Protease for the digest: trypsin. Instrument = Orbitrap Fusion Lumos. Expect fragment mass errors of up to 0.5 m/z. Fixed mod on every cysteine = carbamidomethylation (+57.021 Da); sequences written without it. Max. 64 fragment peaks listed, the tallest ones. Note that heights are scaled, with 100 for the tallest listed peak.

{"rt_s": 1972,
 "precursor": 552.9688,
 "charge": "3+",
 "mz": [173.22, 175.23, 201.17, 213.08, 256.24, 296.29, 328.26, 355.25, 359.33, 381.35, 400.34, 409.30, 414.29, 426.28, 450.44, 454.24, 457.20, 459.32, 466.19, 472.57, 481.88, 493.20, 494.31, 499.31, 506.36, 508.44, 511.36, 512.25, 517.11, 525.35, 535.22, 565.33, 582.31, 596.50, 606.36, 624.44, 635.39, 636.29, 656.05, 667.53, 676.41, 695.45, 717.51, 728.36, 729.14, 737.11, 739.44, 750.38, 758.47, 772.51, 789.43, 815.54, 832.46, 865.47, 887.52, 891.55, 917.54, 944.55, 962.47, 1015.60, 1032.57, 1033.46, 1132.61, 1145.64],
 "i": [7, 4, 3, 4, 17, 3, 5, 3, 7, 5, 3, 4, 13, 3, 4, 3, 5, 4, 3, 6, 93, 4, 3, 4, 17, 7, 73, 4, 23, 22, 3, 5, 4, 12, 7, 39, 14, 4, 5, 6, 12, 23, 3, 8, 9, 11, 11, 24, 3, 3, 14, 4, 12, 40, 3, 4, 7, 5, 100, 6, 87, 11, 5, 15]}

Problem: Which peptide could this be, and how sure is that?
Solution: {"SKLPVVAPDDEFALR": "99%"}

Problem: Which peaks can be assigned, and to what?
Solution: 175.23 [y1]; 359.33 [y3]; 409.30 [b4-NH3]; 426.28 [b4]; 454.24 [b9 2+]; 481.88 [y8 2+]; 506.36 [y4]; 517.11 [y9 2+]; 525.35 [b5]; 596.50 [a6]; 606.36 [b6-H2O]; 624.44 [b6]; 635.39 [y5]; 636.29 [y5 iso1]; 676.41 [b13-H2O 2+]; 695.45 [b7]; 750.38 [y6]; 865.47 [y7]; 962.47 [y8]; 1132.61 [y10]

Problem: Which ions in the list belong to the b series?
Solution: b4, b5, b6, b7 and b9.

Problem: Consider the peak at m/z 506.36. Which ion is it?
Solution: The signal at m/z 506.36 is annotated y4: the last 4 residues (FALR), charge 1+.

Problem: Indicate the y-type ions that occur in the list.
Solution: y1, y3, y4, y5, y6, y7, y8, y9 and y10.

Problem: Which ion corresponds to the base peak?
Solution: m/z 962.47 is identified as y8, representing the last 8 residues (PDDEFALR), charge 1+.